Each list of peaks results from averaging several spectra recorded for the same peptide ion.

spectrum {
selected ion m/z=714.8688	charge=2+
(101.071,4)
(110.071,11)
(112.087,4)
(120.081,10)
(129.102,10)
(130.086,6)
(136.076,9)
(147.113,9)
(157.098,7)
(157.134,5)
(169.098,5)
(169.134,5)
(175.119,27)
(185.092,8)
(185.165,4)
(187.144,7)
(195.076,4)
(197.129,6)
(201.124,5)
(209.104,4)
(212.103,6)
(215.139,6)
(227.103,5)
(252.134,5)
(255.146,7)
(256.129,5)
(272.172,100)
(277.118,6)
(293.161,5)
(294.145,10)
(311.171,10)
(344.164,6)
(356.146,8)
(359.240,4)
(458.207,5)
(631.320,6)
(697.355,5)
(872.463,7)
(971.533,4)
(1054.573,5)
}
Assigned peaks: 175.119 = y_1, 272.172 = y_2, 631.320 = y_5, 872.463 = y_8, 971.533 = y_9, 212.103 = b_2, 311.171 = b_3, 458.207 = b_4, 255.146 = y_2-NH3, 1054.573 = y_10-CH4SO, 195.076 = b_2-NH3, 293.161 = b_3-H2O, 294.145 = b_3-NH3, 129.102 = VG-CO internal, 157.098 = VG internal, 169.134 = PV-CO internal, 197.129 = PV internal, 344.164 = PVM[+15.9949] internal, 112.087 = imm R-NH3, 120.081 = imm F
Suggested sequence: NPVM[+15.9949]VGAIPFDPR (confident)
Mods: oxidation on M4
Calculated mass: 1427.7231 Da
Explained intensity: 67%
Bonds covered: 7 of 12
Protein match: Isochorismate synthase EntC (entC, P0AEJ2)
Residues: 71-83
Taxon: Escherichia coli
Order not fixed by the main ion series: N1-P2, G6-I8, P9-D11

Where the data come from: The sample was taken from Escherichia coli. The peptide ions were fragmented by HCD.